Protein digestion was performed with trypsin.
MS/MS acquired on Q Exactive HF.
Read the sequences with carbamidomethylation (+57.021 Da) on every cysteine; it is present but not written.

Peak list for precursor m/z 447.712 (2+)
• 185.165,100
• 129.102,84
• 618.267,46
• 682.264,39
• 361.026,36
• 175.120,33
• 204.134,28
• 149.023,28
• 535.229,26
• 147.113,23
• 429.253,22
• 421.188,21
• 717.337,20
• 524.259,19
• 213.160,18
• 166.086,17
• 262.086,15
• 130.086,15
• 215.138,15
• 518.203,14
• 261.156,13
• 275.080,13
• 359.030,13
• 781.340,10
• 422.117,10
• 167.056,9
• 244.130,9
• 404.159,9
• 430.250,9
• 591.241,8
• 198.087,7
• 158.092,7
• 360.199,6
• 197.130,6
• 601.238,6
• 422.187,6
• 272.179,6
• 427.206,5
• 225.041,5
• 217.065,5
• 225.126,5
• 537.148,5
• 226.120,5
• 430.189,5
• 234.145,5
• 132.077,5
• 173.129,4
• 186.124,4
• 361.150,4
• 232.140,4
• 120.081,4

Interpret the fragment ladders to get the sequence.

The precursor's neutral mass is 893.409 Da, given m/z 447.712 and charge 2+.

The y series is read from the C-terminus and starts from water plus a proton (19.018):
y1 147.113: +128.095 = K
y2 261.156: +114.043 = N
y3 421.188: +160.032 = C(+57.02)
y4 535.229: +114.041 = N
y5 682.264: +147.035 = M(+15.99)
y6 781.340: +99.076 = V
MH+ - last y ion: 113.08 = L/I

b series | from N-terminus | start H+ (1.007):
b2 213.160: +212.153 = a gap that fits L/I + V (order open)
b3 360.199: +147.039 = M(+15.99)

The peptide in the match is LVM(+15.99)NCNK, at 893.410 Da by calculation. Note that the steps do not separate L from I.

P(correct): 99%
Annotated peaks: 129.102 is y1-H2O, 130.086 is y1-NH3, 147.113 is y1, 185.165 is a2, 213.160 is b2, 244.130 is y2-NH3, 261.156 is y2, 360.199 is b3, 404.159 is y3-NH3, 421.188 is y3, 422.117 is internal-M(+15.99)NC, 518.203 is y4-NH3, 535.229 is y4, 618.267 is y5-CH4SO, 682.264 is y5, 717.337 is y6-CH4SO, 781.340 is y6